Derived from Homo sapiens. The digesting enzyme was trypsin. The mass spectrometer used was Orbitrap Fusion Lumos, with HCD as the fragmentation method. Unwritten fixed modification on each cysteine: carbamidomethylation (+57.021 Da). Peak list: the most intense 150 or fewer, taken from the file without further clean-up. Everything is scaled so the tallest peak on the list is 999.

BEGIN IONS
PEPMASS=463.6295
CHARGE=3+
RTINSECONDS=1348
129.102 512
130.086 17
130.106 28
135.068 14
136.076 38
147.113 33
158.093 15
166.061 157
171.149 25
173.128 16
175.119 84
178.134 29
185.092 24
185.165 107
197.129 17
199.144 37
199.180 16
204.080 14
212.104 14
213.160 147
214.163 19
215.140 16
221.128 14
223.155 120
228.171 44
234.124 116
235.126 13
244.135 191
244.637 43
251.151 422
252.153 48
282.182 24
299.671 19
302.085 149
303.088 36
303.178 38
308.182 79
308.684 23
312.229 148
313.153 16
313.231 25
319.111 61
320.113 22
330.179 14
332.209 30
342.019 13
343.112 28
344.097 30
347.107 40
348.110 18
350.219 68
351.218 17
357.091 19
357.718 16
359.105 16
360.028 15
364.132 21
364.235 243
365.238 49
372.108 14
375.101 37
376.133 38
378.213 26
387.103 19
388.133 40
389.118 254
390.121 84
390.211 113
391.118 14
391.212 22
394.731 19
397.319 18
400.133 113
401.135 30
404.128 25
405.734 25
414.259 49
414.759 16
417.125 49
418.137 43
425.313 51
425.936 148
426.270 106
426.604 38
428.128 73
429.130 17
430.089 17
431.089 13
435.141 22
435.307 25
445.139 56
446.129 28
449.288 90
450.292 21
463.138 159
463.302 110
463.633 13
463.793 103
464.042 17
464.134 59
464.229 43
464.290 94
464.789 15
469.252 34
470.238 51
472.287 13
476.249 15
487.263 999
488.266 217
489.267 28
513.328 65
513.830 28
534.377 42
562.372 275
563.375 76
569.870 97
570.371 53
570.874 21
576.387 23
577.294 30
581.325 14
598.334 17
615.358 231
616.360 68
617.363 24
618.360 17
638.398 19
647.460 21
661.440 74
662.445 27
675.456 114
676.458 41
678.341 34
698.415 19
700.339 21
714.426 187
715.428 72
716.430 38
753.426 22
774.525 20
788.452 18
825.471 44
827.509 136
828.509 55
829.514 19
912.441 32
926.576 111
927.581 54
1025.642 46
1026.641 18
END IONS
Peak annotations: 175.119 y1 +R | 303.178 y3 +GA | 390.211 y4 +S | 487.263 y5 +P | 244.135 y5++ | 615.358 y6 +K | 308.182 y6++ | 714.426 y7 +V | 357.718 y7++ | 827.509 y8 +L | 414.259 y8++ | 926.576 y9 +V | 1025.642 y10 +V | 513.328 y10++ | 569.870 y11++ +L | 638.398 y12++ +H | 425.936 y12+++ | 251.151 b2 +IH | 364.235 b3 +L | 562.372 b5 +VV | 675.456 b6 +L | 774.525 b7 +V | 158.093 y1-NH3 | 469.252 y5-H2O | 470.238 y5-NH3 | 598.334 y6-NH3 | 299.671 y6-NH3++ | 223.155 a2 | 534.377 a5 | 647.460 a6 | 463.633 p+++ | 171.149 int(VV-CO) | 185.092 int(PS) | 185.165 int(LV-CO) | 199.144 int(VV) | 213.160 int(LV) | 228.171 int(VK) | 312.229 int(LVV) | 313.153 int(PSGA) | 350.219 int(HLV) | 425.313 int(LVVL) | 449.288 int(HLVV) | 214.163 int(LV) iso1 | 244.637 y5++ iso1 | 252.153 b2 iso1 | 308.684 y6++ iso1 | 313.231 int(LVV) iso1 | 365.238 b3 iso1 | 391.212 y4 iso1 | 414.759 y8++ iso1 | 426.270 y12+++ iso1 | 426.604 y12+++ iso2 | 450.292 int(HLVV) iso1 | 488.266 y5 iso1 | 489.267 y5 iso2 | 513.830 y10++ iso1 | 563.375 b5 iso1 | 570.371 y11++ iso1 | 570.874 y11++ iso2 | 616.360 y6 iso1 | 617.363 y6 iso2 | 676.458 b6 iso1 | 715.428 y7 iso1 | 716.430 y7 iso2 | 828.509 y8 iso1 | 829.514 y8 iso2 | 927.581 y9 iso1 | 1026.641 y10 iso1
Rank 1: IHLVVLVKPSGAR
Probability: 0.99
Modifications: none
Formula: C64H113N19O15
Theoretical neutral mass: 1387.8664 Da
Mass error: +0.2 ppm
Explained intensity: 62%
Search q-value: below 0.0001
Protein's organism: Homo sapiens
Stretches of unproven order: G11-A12